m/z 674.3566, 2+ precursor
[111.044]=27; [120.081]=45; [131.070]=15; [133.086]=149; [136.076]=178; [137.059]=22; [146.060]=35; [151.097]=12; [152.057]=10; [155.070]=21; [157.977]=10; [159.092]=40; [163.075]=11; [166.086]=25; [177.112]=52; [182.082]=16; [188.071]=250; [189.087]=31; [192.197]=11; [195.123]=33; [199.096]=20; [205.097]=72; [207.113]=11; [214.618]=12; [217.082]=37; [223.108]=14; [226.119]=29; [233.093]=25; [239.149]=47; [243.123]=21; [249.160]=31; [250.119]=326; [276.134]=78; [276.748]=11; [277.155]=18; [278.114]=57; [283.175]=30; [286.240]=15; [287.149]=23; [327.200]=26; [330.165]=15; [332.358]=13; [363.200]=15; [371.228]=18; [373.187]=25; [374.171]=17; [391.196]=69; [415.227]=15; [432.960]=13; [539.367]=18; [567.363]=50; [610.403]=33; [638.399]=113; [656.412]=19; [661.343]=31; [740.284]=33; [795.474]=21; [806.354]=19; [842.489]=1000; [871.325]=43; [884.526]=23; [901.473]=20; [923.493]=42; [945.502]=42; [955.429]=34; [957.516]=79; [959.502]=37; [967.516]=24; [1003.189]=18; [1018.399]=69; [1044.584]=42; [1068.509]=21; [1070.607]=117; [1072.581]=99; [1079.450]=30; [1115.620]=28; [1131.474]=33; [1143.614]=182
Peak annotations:
m/z 205.097: y1
m/z 276.134: y2
m/z 842.489: y7
m/z 957.516: y8
m/z 1070.607: y9
m/z 278.114: b2
m/z 391.196: b3
m/z 959.502: b8
m/z 1072.581: b9
m/z 1143.614: b10
m/z 373.187: b3-H2O
m/z 374.171: b3-NH3
m/z 250.119: a2
m/z 363.200: a3
m/z 1044.584: a9
m/z 1115.620: a10
m/z 249.160: YL-CO internal
m/z 277.155: YL internal
m/z 567.363: PRISI internal
m/z 638.399: PRISIA internal
m/z 136.076: imm(Y)
m/z 159.092: imm(W)
Interpretation: NYLDPRISIAW
Posterior probability: 0.90
Could also be: NYLDPRITVAW (0.05)
Different peptides fit this precursor.
Mods: none | Elemental formula: C63H94N16O17 | Calculated monoisotopic mass: 1346.6983 Da | Error: +0.3 ppm | Taxon: Homo sapiens | Measured neutral mass: 1346.699 Da

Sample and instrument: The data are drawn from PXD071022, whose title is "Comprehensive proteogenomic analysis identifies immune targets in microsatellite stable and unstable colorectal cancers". Organism(s): Homo sapiens. Sample details: material: primary tumor tissue (sigmoid colon); clinical group: colon adenocarcinoma; extract: HLA class I peptides (W6/32 immunoprecipitation). Protease: none. Note that the instrument was Orbitrap Ascend.